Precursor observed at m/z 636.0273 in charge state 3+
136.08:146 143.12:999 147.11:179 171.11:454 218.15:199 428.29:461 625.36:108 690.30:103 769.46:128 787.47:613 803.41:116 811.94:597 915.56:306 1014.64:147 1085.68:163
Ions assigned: y1 +K (147.11); y2 +A (218.15); y4 +PL (428.29); y7 +PVY (787.47); y8 +K (915.56); y9 +V (1014.64); y10 +A (1085.68); y15²⁺ (811.94); b2 +GL (171.11); a2 (143.12); imm(Y) (136.08)
Hits: {"GLLGSETYAVKPVYPLAK": "99%"}
Chemical formula: C90H144N20O25 | Calculated monoisotopic mass: 1905.0612 Da | Backbone bonds with an ion: 9 of 17 | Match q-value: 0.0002 | Observed mass: 1905.060 Da | Residues whose order the peaks leave open: G1-L2, G4-Y8, P12-Y14, P15-L16

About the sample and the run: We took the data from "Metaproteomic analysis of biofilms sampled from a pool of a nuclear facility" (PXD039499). The sample: organism: biofilm bacterial community (Sphingomonas, Caulobacter, Acidovorax); material: biofilm scraped from pool wall; setting: storage pool for radioactive materials in a nuclear facility. Protease for the digest: trypsin. Instrument for these spectra: Q Exactive HF.